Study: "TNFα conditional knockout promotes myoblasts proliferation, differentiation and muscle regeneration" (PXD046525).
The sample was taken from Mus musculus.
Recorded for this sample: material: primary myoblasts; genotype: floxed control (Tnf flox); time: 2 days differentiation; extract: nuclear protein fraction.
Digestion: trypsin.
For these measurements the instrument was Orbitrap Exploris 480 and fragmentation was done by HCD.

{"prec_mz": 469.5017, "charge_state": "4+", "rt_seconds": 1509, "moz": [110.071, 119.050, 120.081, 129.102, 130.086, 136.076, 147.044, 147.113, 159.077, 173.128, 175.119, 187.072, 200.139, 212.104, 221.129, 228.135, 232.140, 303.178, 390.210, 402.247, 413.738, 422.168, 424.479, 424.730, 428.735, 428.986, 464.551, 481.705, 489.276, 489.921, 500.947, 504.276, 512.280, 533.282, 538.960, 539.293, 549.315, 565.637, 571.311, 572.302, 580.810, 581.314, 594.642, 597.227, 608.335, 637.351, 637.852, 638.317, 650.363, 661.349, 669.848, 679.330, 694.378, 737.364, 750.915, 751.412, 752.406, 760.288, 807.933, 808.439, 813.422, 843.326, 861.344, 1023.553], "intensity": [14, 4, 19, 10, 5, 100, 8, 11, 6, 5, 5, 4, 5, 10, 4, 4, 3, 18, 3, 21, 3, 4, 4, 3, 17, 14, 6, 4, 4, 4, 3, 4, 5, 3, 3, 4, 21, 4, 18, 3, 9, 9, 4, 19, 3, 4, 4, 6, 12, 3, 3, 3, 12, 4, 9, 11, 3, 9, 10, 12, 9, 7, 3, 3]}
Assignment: YPNLNLHC(+57.02)VRPHQVK 0.99
Theoretical neutral mass: 1873.9734 Da; Precursor error: +2.3 ppm; Share of listed intensity explained: 51%; Cleavages seen: 8 of 14; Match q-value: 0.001; Source protein: [F-actin]-monooxygenase MICAL2 (Mical2, Q8BML1); Location: 471-485; Organism: Mus musculus; Neutral mass: 1873.978 Da
Matched peaks: {"136.076": "imm. Y", "571.311": "y14 3+", "428.735": "y14 4+", "428.986": "y14 4+ iso1", "110.071": "imm. H", "808.439": "y13 2+ iso1", "694.378": "y11 2+", "751.412": "y12 2+ iso1", "147.113": "y1", "807.933": "y13 2+", "129.102": "y1-H2O", "750.915": "y12 2+", "581.314": "y9 2+ iso1", "580.810": "y9 2+", "512.280": "y8 2+", "130.086": "y1-NH3", "539.293": "y13 3+ iso1", "637.852": "y10 2+ iso1", "637.351": "y10 2+", "1023.553": "y8", "538.960": "y13 3+", "500.947": "y12 3+", "572.302": "y9-NH3 2+"}